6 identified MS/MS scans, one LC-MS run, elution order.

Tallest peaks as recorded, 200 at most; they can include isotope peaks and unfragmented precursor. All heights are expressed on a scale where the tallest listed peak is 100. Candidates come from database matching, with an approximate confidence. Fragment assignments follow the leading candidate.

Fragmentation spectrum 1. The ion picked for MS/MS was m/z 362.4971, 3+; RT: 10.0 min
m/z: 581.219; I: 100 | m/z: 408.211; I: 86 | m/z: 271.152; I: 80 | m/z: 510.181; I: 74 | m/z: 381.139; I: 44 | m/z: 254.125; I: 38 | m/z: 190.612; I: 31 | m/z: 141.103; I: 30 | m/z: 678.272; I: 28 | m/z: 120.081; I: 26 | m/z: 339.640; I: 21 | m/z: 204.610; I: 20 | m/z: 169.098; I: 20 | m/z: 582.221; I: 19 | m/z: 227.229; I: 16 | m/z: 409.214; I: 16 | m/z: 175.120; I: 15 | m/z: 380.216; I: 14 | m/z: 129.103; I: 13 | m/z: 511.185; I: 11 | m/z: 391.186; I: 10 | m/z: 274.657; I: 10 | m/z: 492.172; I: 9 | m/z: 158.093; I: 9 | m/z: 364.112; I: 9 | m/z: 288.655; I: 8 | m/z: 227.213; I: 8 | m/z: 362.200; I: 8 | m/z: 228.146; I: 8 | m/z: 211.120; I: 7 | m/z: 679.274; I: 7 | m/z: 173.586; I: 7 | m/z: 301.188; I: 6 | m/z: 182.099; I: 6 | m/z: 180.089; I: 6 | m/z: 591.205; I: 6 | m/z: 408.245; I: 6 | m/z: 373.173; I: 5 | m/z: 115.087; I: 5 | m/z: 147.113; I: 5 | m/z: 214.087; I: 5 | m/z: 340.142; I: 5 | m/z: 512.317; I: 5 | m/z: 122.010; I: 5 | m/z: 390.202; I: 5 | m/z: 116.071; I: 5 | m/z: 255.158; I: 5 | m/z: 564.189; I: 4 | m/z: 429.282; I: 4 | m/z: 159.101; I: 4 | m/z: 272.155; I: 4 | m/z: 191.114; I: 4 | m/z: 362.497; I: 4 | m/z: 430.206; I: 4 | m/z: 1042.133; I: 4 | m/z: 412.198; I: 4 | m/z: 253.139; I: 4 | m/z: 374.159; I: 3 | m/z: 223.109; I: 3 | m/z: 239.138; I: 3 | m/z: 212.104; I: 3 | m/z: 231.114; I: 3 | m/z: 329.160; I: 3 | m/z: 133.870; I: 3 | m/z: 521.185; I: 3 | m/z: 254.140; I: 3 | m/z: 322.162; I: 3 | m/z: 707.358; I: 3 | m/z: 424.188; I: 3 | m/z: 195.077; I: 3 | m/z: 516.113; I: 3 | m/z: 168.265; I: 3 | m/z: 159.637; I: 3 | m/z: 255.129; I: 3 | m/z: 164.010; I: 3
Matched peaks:
  175.120 y1+
  381.139 y3+
  510.181 y4+
  581.219 y5+
  678.272 y6+
  339.640 y6++
  271.152 b2+
  408.211 b3+
  204.610 b3++
  253.139 b4++
  288.655 b5++
  158.093 y1-NH3+
  364.112 y3-NH3+
  492.172 y4-H2O+
  564.189 y5-NH3+
  254.125 b2-NH3+
  390.202 b3-H2O+
  391.186 b3-NH3+
  373.173 b7-NH3++
  380.216 a3+
  362.497 prec+++
  141.103 internal PA-CO
  169.098 internal PA
  255.129 b2-NH3+ 13C
  272.155 b2+ 13C
  340.142 y6++ 13C
  409.214 b3+ 13C
  511.185 y4+ 13C
  582.221 y5+ 13C
  679.274 y6+ 13C
Top hit: NRHPAEGC[+45.9877]R
Probability correct: 90%
Species: Danio rerio

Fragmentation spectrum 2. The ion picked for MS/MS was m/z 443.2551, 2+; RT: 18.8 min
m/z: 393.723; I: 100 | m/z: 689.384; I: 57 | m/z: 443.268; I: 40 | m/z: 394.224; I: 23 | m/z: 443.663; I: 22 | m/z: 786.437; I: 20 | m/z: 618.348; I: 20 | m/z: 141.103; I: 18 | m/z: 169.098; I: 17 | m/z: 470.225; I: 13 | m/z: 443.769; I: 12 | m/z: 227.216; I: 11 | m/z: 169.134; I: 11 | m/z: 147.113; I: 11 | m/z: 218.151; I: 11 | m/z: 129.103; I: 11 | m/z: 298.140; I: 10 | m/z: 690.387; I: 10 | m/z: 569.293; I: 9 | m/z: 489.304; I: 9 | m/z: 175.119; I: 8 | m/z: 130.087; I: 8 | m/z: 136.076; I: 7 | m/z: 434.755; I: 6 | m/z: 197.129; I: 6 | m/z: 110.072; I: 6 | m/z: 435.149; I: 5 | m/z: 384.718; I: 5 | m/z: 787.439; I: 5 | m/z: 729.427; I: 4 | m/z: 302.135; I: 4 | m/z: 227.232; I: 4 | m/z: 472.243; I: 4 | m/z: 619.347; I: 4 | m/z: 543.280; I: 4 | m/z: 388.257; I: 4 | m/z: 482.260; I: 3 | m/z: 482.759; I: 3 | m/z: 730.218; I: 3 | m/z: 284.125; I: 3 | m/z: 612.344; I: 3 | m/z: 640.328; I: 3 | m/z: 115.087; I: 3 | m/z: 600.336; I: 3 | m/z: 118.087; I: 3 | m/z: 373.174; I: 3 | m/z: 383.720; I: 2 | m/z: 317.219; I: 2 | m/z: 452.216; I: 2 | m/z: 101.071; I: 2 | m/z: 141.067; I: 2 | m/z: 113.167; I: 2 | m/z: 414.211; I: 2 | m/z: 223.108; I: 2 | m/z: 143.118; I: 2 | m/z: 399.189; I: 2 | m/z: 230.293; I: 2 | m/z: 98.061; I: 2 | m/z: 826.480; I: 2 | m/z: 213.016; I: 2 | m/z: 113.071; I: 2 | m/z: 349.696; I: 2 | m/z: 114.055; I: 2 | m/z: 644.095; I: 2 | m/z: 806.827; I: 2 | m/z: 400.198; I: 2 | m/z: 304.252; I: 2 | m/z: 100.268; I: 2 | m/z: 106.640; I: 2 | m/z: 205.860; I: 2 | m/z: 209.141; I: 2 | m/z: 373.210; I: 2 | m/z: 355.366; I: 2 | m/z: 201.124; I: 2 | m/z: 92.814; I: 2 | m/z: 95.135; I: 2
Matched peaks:
  147.113 y1+
  218.151 y2+
  317.219 y3+
  388.257 y4+
  489.304 y5+
  618.348 y6+
  689.384 y7+
  786.437 y8+
  393.723 y8++
  197.129 b2+
  569.293 b6+
  129.103 y1-H2O+
  130.087 y1-NH3+
  201.124 y2-NH3+
  600.336 y6-H2O+
  384.718 y8-H2O++
  169.134 a2+
  141.103 internal PA-CO
  169.098 internal PA
  284.125 internal AET-H2O
  298.140 internal PAE
  302.135 internal AET
  373.174 internal AETA
  399.189 internal PAET
  470.225 internal PAETA
  394.224 y8++ 13C
  619.347 y6+ 13C
  690.387 y7+ 13C
  787.439 y8+ 13C
Top hit: VPAETAVAK
Probability correct: 99%
Intensity explained: 66%
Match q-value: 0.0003
Species: Danio rerio

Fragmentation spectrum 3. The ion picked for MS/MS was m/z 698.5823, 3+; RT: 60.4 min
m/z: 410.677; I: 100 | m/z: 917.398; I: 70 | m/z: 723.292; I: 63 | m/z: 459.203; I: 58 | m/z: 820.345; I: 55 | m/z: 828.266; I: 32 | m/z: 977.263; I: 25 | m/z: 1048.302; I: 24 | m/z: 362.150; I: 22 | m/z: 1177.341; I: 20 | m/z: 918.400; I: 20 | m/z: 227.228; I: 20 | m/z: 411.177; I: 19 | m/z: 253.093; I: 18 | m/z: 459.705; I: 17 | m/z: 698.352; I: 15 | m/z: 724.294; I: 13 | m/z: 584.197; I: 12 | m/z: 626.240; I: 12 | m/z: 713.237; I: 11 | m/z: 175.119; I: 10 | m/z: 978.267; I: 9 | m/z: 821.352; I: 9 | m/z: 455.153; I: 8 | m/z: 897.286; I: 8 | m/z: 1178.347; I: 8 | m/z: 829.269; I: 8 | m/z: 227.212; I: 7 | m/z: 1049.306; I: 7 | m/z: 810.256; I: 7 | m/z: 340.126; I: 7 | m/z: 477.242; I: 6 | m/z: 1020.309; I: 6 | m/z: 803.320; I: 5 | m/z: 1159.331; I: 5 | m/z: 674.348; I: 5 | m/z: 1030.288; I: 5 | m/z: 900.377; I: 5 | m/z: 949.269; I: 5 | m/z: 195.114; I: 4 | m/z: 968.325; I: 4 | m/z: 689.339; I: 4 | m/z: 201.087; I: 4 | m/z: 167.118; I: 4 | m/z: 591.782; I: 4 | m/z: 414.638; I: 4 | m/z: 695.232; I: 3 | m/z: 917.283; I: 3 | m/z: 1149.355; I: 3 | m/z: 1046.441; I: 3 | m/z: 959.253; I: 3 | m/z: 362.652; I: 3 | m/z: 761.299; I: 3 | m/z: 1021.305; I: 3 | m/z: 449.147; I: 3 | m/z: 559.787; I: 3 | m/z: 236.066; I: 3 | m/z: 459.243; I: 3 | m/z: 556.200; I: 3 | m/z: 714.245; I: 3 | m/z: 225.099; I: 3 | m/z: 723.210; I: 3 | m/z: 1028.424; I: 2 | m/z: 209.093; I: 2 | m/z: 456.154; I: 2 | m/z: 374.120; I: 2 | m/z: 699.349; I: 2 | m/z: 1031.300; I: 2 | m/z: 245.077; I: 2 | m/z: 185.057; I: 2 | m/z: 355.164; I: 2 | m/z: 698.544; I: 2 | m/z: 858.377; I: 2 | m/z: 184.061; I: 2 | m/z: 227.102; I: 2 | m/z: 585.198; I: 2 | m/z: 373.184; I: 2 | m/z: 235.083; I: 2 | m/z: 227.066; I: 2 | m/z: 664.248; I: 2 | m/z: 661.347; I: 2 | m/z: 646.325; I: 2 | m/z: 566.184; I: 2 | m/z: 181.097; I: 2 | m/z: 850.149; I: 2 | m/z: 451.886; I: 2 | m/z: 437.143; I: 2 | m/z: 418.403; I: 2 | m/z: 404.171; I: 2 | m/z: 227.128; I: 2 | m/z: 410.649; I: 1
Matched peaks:
  175.119 y1+
  477.242 y4+
  626.240 y5+
  723.292 y6+
  362.150 y6++
  820.345 y7+
  410.677 y7++
  917.398 y8+
  459.203 y8++
  1046.441 y9+
  253.093 b2+
  340.126 b3+
  455.153 b4+
  584.197 b5+
  713.237 b6+
  828.266 b7+
  414.638 b7++
  977.263 b8+
  1048.302 b9+
  1177.341 b10+
  373.184 y3-NH3+
  803.320 y7-NH3+
  900.377 y8-NH3+
  1028.424 y9-H2O+
  235.083 b2-H2O+
  437.143 b4-H2O+
  566.184 b5-H2O+
  695.232 b6-H2O+
  810.256 b7-H2O+
  959.253 b8-H2O+
  1030.288 b9-H2O+
  1159.331 b10-H2O+
  225.099 a2+
  556.200 a5+
  949.269 a8+
  1020.309 a9+
  1149.355 a10+
  167.118 internal PP-CO
  195.114 internal PP
  201.087 internal AE
  209.093 internal EP-H2O
  227.066 internal DE-H2O
  227.102 internal EP
  245.077 internal DE
  374.120 internal DEE
  362.652 y6++ 13C
  411.177 y7++ 13C
  456.154 b4+ 13C
  459.705 y8++ 13C
  585.198 b5+ 13C
  714.245 b6+ 13C
  724.294 y6+ 13C
  821.352 y7+ 13C
  829.269 b7+ 13C
  918.400 y8+ 13C
  978.267 b8+ 13C
  1021.305 a9+ 13C
  1031.300 b9-H2O+ 13C
  1049.306 b9+ 13C
  1178.347 b10+ 13C
Top hit: DHSDEEDC[+45.9877]AEPPPC[+45.9877]STNR
Probability correct: 90%
Species: Danio rerio

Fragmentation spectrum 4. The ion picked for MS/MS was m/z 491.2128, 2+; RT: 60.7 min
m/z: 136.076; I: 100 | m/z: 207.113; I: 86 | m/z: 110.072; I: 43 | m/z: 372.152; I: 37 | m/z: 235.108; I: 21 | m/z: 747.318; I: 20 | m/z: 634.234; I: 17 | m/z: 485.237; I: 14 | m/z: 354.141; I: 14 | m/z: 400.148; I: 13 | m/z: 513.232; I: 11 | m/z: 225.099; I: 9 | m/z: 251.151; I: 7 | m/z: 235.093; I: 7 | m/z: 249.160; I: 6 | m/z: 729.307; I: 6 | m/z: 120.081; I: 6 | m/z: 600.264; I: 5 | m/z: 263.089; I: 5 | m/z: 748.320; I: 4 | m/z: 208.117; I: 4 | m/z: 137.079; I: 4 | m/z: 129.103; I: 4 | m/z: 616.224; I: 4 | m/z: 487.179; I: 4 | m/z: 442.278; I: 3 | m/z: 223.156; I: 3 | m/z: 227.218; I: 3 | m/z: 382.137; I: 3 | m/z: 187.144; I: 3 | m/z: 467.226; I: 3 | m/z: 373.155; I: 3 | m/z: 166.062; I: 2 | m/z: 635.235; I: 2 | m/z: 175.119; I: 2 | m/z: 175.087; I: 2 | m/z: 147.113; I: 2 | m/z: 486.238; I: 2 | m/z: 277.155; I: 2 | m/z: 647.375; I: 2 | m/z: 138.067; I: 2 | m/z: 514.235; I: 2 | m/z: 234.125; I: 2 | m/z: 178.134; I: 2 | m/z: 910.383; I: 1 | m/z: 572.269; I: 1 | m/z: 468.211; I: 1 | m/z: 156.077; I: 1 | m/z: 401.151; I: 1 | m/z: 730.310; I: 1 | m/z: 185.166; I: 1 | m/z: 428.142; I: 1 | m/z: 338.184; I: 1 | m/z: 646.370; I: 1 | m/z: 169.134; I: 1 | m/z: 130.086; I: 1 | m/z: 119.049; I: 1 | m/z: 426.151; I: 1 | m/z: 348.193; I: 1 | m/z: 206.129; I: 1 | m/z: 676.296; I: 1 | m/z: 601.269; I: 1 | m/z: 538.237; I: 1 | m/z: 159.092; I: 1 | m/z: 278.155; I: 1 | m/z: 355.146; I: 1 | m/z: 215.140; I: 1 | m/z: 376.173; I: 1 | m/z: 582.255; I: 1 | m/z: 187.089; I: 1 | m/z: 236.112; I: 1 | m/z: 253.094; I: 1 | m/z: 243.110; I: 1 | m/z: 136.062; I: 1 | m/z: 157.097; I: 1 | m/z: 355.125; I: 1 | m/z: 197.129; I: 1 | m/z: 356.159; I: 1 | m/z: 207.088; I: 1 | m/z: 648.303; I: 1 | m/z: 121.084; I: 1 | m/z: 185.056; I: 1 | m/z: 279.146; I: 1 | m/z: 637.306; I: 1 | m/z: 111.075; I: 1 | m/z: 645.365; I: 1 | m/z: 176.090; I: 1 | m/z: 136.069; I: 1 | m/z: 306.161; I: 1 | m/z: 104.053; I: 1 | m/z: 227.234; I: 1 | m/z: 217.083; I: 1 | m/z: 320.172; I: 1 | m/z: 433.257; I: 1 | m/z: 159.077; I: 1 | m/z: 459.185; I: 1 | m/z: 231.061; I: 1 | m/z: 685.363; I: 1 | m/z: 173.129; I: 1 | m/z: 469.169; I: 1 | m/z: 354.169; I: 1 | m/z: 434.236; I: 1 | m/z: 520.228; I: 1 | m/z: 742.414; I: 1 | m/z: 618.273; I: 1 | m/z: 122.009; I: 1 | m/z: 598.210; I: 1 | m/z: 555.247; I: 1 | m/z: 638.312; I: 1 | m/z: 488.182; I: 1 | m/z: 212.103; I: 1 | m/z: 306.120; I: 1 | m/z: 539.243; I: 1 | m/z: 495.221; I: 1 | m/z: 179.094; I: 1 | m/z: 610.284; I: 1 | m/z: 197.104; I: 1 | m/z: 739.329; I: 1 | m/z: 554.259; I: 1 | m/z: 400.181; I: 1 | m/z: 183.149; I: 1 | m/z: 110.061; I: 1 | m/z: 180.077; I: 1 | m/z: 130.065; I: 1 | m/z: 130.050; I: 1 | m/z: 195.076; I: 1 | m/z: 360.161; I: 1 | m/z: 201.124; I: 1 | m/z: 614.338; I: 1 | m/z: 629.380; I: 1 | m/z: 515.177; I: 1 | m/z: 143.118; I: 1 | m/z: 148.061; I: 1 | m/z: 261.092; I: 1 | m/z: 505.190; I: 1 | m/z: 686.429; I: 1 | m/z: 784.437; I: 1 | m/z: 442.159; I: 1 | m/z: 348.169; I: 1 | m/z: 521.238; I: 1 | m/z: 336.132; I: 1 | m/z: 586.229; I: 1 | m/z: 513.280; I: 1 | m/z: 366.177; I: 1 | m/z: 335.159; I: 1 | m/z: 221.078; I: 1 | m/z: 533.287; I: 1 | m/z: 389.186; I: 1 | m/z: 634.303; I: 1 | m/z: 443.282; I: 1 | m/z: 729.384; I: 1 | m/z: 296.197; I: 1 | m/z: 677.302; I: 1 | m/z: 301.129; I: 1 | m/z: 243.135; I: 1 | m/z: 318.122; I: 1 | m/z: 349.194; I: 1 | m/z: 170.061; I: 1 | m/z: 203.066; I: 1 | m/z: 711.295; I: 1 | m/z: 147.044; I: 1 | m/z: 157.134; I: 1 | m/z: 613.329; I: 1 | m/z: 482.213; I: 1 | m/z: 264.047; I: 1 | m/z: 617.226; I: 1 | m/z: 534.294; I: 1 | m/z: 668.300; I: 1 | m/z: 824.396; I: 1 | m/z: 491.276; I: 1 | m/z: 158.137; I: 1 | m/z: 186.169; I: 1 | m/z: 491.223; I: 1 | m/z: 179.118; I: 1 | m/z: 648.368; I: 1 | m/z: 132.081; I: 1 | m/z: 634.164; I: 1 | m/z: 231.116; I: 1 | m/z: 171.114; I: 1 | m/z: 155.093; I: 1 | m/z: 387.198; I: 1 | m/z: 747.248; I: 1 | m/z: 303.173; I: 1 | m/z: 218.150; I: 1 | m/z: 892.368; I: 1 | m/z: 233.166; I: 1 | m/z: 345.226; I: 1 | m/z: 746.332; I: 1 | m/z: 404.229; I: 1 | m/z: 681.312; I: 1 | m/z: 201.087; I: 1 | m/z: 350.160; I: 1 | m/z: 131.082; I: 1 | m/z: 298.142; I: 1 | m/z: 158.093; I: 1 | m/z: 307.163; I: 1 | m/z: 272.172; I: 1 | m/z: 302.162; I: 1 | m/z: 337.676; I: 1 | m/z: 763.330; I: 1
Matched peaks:
  148.061 y1+
  235.093 y2+
  372.152 y3+
  485.237 y4+
  634.234 y5+
  747.318 y6+
  910.383 y7+
  235.108 b2+
  348.193 b3+
  130.050 y1-H2O+
  217.083 y2-H2O+
  354.141 y3-H2O+
  467.226 y4-H2O+
  616.224 y5-H2O+
  729.307 y6-H2O+
  892.368 y7-H2O+
  207.113 a2+
  482.213 prec-H2O++
  197.104 internal HS-CO
  207.088 internal HS-H2O
  223.156 internal IH-CO
  225.099 internal HS
  249.160 internal YL-CO
  251.151 internal IH
  263.089 internal LC[+45.9877]
  277.155 internal YL
  320.172 internal IHS-H2O
  338.184 internal IHS
  376.173 internal LC[+45.9877]I
  400.148 internal C[+45.9877]IH
  426.151 internal YLC[+45.9877]
  487.179 internal C[+45.9877]IHS
  513.232 internal LC[+45.9877]IH
  110.072 immonium H
  136.076 immonium Y
  111.075 immonium H 13C
  137.079 immonium Y 13C
  208.117 a2+ 13C
  236.112 b2+ 13C
  349.194 b3+ 13C
  355.146 y3-H2O+ 13C
  373.155 y3+ 13C
  401.151 internal C[+45.9877]IH 13C
  486.238 y4+ 13C
  488.182 internal C[+45.9877]IHS 13C
  514.235 internal LC[+45.9877]IH 13C
  617.226 y5-H2O+ 13C
  635.235 y5+ 13C
  730.310 y6-H2O+ 13C
  748.320 y6+ 13C
Top hit: AYLC[+45.9877]IHSE
Probability correct: 90%
Species: Danio rerio

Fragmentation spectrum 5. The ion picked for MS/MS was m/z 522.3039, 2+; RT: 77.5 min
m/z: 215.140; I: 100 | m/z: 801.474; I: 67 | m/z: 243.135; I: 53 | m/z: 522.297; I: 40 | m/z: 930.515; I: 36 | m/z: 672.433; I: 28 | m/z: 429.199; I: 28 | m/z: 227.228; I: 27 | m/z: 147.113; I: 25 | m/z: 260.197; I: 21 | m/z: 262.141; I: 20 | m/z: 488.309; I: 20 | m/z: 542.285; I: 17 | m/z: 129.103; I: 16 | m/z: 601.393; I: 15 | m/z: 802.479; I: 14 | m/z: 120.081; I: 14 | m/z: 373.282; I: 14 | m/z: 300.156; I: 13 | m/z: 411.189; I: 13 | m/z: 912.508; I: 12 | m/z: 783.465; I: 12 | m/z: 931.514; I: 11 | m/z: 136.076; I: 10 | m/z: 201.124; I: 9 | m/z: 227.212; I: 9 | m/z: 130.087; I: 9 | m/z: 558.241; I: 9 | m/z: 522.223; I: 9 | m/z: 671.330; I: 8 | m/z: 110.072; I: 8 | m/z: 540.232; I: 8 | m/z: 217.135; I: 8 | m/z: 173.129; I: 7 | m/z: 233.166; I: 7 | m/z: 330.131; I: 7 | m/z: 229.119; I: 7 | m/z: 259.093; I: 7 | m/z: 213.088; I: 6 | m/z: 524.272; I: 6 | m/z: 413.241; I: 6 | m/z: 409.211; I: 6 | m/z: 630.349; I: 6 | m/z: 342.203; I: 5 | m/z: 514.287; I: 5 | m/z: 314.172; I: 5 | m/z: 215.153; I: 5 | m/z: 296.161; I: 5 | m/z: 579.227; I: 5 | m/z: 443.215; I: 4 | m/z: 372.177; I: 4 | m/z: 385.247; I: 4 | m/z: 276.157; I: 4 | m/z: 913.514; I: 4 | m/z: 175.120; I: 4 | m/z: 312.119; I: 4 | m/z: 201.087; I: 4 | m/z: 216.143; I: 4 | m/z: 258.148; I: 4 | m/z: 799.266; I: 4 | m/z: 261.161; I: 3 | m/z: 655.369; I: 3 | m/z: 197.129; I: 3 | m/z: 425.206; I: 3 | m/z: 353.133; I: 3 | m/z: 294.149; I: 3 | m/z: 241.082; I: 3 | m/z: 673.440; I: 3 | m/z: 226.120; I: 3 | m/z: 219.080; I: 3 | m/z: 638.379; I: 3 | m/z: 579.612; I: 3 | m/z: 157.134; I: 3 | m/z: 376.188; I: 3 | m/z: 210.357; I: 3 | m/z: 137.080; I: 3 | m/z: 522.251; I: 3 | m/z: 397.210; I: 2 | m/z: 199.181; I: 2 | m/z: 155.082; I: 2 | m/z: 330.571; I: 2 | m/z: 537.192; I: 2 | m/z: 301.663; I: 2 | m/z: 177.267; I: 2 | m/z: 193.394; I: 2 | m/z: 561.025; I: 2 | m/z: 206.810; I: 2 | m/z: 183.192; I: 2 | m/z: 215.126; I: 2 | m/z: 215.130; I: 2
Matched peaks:
  147.113 y1+
  260.197 y2+
  373.282 y3+
  488.309 y4+
  601.393 y5+
  672.433 y6+
  801.474 y7+
  930.515 y8+
  243.135 b2+
  372.177 b3+
  443.215 b4+
  671.330 b6+
  129.103 y1-H2O+
  130.087 y1-NH3+
  783.465 y7-H2O+
  912.508 y8-H2O+
  425.206 b4-H2O+
  215.140 a2+
  201.087 internal EA
  201.124 internal LD-CO
  229.119 internal LD
  241.082 internal EE-H2O
  259.093 internal EE
  296.161 internal EAL-H2O
  300.156 internal ALD
  312.119 internal EEA-H2O
  314.172 internal EAL
  330.131 internal EEA
  342.203 internal LDI
  413.241 internal ALDI
  429.199 internal EALD
  216.143 a2+ 13C
  673.440 y6+ 13C
  802.479 y7+ 13C
  913.514 y8-H2O+ 13C
  931.514 y8+ 13C
Top hit: LEEALDILK
Probability correct: 99%
Intensity explained: 64%
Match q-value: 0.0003
Species: Danio rerio

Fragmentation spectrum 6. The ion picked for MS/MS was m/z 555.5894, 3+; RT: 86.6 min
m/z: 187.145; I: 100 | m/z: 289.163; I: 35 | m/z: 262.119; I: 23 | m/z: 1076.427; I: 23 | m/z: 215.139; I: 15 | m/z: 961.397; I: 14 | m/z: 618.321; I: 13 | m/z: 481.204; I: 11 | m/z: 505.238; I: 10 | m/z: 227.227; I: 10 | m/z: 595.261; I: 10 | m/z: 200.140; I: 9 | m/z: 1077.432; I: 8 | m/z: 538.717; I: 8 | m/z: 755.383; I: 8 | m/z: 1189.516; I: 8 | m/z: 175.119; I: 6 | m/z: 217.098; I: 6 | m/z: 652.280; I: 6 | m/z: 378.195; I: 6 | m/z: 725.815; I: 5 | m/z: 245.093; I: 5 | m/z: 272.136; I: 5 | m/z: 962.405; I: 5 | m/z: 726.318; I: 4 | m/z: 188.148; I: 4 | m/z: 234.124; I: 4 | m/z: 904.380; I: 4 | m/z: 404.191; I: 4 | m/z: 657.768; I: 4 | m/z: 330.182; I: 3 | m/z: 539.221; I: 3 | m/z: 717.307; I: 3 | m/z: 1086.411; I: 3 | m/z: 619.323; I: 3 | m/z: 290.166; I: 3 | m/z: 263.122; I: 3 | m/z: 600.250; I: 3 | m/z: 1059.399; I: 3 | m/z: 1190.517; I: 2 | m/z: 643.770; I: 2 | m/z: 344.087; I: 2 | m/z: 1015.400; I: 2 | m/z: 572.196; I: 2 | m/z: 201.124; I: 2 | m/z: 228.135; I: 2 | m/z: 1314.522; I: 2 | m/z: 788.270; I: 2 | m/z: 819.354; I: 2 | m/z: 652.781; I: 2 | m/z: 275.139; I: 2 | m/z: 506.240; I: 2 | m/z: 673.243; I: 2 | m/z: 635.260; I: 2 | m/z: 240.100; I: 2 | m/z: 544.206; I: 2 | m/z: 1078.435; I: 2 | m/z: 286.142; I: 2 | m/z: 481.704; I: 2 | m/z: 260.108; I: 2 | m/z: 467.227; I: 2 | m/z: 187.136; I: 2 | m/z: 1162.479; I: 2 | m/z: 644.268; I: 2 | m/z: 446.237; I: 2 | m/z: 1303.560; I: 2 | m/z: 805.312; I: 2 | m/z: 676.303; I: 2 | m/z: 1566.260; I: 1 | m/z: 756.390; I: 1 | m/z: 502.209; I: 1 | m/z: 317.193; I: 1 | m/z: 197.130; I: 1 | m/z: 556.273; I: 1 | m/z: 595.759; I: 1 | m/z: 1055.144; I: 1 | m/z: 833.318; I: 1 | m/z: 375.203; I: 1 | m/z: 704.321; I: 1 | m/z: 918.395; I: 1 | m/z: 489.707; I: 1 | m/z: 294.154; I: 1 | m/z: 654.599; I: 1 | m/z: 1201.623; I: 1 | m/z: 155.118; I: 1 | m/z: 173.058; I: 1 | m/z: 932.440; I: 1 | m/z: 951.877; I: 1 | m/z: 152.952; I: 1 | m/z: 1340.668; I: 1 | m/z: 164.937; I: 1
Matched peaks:
  175.119 y1+
  289.163 y2+
  404.191 y3+
  505.238 y4+
  618.321 y5+
  755.383 y6+
  378.195 y6++
  904.380 y7+
  961.397 y8+
  481.204 y8++
  1076.427 y9+
  538.717 y9++
  1189.516 y10+
  595.261 y10++
  1303.560 y11+
  652.280 y11++
  725.815 y12++
  215.139 b2+
  272.136 y2-NH3+
  1059.399 y9-NH3+
  643.770 y11-NH3++
  717.307 y12-NH3++
  197.130 b2-H2O+
  187.145 a2+
  200.140 internal NI-CO
  228.135 internal NI
  234.124 internal FN-CO
  262.119 internal FN
  286.142 internal IDG
  344.087 internal GC[+45.9877]H
  375.203 internal IFN
  467.227 internal HLTD
  188.148 a2+ 13C
  263.122 internal FN 13C
  290.166 y2+ 13C
  481.704 y8++ 13C
  506.240 y4+ 13C
  539.221 y9++ 13C
  595.759 y10++ 13C
  619.323 y5+ 13C
  644.268 y11-NH3++ 13C
  652.781 y11++ 13C
  726.318 y12++ 13C
  756.390 y6+ 13C
  962.405 y8+ 13C
  1077.432 y9+ 13C
  1078.435 y9+ 13C2
  1190.517 y10+ 13C
Top hit: TIFNIDGC[+45.9877]HLTDNR
Probability correct: 90%

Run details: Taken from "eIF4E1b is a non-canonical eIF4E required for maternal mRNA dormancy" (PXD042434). Species: Danio rerio. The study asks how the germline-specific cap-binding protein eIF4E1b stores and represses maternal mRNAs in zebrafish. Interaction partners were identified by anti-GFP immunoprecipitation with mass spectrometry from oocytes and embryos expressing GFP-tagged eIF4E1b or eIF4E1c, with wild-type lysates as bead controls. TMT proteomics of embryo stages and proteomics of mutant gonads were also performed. Digest: trypsin. Tandem mass spectra were obtained by HCD.